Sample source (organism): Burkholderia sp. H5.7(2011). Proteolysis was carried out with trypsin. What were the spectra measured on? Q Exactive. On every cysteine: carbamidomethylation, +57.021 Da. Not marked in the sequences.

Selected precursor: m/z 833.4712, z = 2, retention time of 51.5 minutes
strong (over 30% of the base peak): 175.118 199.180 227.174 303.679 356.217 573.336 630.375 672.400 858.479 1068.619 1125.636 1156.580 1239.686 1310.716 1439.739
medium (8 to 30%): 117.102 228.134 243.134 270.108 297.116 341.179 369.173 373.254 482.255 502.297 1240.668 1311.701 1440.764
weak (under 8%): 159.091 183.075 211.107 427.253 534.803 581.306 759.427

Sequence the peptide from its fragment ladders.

A neutral mass of 1664.928 Da follows from the precursor at m/z 833.4712 with charge 2+.

The y ions, taken from the C-terminus, build up from water plus a proton (19.018):
y1 175.118: +156.100 = R
y3 373.254: +198.136 = a mass that would fit V + V
y4 502.297: +129.043 = E
y5 573.336: +71.039 = A
y6 672.400: +99.064 = V
y7 858.479: +186.079 = W
y9 1068.619: +210.140 = a mass that would fit L/I + P
y10 1125.636: +57.017 = G
y11 1239.686: +114.050 = N
y12 1310.716: +71.030 = A
Between the last y ion and the whole peptide (MH+): 355.22 = an open gap

b ladder, read from the N-terminal end, beginning with a proton (1.007):
b2 227.174: +226.167 = a mass that would fit L/I + L/I
b3 356.217: +129.043 = E
b4 427.253: +71.036 = A

What the steps support is [226.167]EANG[210.140]WVAE[198.136]R; they leave the rest open.

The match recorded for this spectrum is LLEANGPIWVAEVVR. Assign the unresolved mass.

The gap of 226.167 is LL, calculated 226.168.
The gap of 210.140 is PI, calculated 210.137.
The gap of 198.136 is VV, calculated 198.137.
Its calculated mass is 1664.925 Da, and the precursor gives 1664.928.

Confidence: 99%
Annotation: y7 at 858.479, y9 at 1068.619, y10 at 1125.636, a2 at 199.180, b2 at 227.174, y11 at 1239.686, y5 at 573.336, y12 at 1310.716, y6 at 672.400, b3 at 356.217, y1 at 175.118, int. LE at 243.134, y3 at 373.254, y4 at 502.297, b4 at 427.253, imm. W at 159.091